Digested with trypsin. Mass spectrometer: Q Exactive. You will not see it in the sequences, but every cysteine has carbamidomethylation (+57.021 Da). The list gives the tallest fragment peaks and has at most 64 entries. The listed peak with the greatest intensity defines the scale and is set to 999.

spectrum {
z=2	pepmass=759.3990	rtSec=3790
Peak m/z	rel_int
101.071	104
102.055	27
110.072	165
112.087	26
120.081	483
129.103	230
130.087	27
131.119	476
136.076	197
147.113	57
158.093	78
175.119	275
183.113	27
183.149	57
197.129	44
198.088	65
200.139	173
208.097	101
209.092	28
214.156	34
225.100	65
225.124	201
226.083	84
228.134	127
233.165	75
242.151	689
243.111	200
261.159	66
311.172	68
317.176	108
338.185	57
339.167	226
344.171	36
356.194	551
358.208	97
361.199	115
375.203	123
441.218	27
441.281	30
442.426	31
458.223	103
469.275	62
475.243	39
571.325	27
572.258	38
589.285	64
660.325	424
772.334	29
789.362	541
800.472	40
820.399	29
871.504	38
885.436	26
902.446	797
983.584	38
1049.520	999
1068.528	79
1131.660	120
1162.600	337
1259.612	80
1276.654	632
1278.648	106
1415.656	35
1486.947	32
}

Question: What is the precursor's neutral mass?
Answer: 1516.783 Da, the result of (m/z minus 1.00728) times 2.

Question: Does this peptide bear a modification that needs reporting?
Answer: No, none.

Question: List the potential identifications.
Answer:
1. LQNLFLEANNWR 99%

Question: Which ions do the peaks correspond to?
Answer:
ion	m/z
imm. Q	101.071
imm. E	102.055
imm. R-NH3	112.087
imm. F	120.081
y1-NH3	158.093
y1	175.119
int. NL-CO	200.139
a2	214.156
b2-NH3	225.124
int. NL	228.134
int. LF-CO	233.165
b2	242.151
int. QN	243.111
int. LF	261.159
b3-H2O	338.185
b3-NH3	339.167
y2-NH3	344.171
b3	356.194
y2	361.199
int. NLF	375.203
a4	441.281
b4	469.275
y3	475.243
y4-NH3	572.258
y4	589.285
y5	660.325
y6-NH3	772.334
y6	789.362
y7	902.446
y8	1049.520
y9	1162.600
y10-NH3	1259.612
y10	1276.654

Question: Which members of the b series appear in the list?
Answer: b2, b3 and b4.